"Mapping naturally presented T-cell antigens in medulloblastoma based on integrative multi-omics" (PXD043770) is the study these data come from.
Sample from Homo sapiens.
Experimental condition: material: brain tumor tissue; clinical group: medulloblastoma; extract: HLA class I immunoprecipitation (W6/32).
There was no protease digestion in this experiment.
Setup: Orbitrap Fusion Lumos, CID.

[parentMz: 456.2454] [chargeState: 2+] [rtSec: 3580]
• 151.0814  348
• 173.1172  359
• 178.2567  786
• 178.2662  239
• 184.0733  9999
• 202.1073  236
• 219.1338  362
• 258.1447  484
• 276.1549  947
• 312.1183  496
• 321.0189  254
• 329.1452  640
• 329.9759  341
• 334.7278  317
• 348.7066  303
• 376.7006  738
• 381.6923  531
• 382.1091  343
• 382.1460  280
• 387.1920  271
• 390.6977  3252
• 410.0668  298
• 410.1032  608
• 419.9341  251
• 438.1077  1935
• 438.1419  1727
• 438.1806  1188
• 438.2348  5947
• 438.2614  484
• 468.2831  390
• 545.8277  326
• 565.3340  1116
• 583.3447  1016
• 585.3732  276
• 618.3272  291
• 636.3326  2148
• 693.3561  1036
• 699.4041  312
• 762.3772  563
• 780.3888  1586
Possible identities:
1) QEAPPLGSL 0.99
Formula: C40H66N10O14
Calculated mass: 910.4760 Da
Mass error: +0.3 ppm
Cleavages seen: 4 of 8
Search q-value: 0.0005
Protein match: Microtubule-associated serine/threonine-protein kinase 4 (MAST4, O15021)
Protein positions: 1594-1602
Taxon: Homo sapiens
Order not fixed by the main ion series: Q1-A3, P4-L6
Explained peaks: y2 at 219.1338 | y3-H2O at 258.1447 | y3 at 276.1549 | b3-NH3 at 312.1183 | b3 at 329.1452 | y5-H2O at 468.2831 | y6-H2O at 565.3340 | y6 at 583.3447 | b6-H2O at 618.3272 | b6 at 636.3326 | b7 at 693.3561 | b8-H2O at 762.3772 | b8 at 780.3888